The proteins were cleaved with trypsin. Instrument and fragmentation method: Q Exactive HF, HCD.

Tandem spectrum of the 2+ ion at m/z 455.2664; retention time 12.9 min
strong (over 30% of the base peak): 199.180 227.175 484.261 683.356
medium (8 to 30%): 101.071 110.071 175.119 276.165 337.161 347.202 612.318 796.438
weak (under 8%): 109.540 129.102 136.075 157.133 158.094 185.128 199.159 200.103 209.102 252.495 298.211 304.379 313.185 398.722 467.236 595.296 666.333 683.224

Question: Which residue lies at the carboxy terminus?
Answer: R (arginine).

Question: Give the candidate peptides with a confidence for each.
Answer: LLAQHATR
Chance of being right: 99%

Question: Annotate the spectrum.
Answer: Imm-Q (101.071), Imm-H (110.071), internal LA-CO (157.133), y1-NH3 (158.094), y1 (175.119), internal LA (185.128), a2 (199.180), internal AQ (200.103), internal HA (209.102), b2 (227.175), y2 (276.165), b3 (298.211), internal LAQ (313.185), internal AQH (337.161), y3 (347.202), y7²⁺ (398.722), y4-NH3 (467.236), y4 (484.261), y5-NH3 (595.296), y5 (612.318), y6-NH3 (666.333), y6 (683.356), y7 (796.438)

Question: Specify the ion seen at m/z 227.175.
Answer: m/z 227.175, ion b2, the first 2 residues (LL), charge 1+.

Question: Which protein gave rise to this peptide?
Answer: Acyl-coenzyme A oxidase (PCOR1329_LOCUS48516, A0ABN9UH80, Prorocentrum cordatum), residues 55 to 62.